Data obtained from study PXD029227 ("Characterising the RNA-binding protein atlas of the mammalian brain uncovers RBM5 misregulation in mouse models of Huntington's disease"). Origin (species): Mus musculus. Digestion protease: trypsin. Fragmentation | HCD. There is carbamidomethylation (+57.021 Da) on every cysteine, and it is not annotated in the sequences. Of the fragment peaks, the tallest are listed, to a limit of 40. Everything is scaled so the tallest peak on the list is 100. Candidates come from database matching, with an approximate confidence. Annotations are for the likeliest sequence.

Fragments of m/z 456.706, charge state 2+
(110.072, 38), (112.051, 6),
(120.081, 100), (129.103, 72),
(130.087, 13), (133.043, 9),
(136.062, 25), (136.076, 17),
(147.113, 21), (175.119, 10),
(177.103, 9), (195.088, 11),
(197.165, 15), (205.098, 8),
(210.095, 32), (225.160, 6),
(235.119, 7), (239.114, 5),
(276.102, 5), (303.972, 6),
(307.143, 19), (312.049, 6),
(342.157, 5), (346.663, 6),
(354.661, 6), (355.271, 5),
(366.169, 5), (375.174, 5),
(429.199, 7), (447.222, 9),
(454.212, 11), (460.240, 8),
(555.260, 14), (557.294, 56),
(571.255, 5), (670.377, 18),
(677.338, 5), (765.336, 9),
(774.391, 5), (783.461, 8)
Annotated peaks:
110.072	immonium H
120.081	immonium F
129.103	y1-H2O
130.087	y1-NH3
133.043	immonium C(cam)
147.113	y1
177.103	a2
205.098	b2
307.143	y2
354.661	y5++
454.212	y3
555.260	y4
765.336	y6
Best match: FGH(ox)TFCK
Confidence: 70%
Precursor neutral mass: 911.397 Da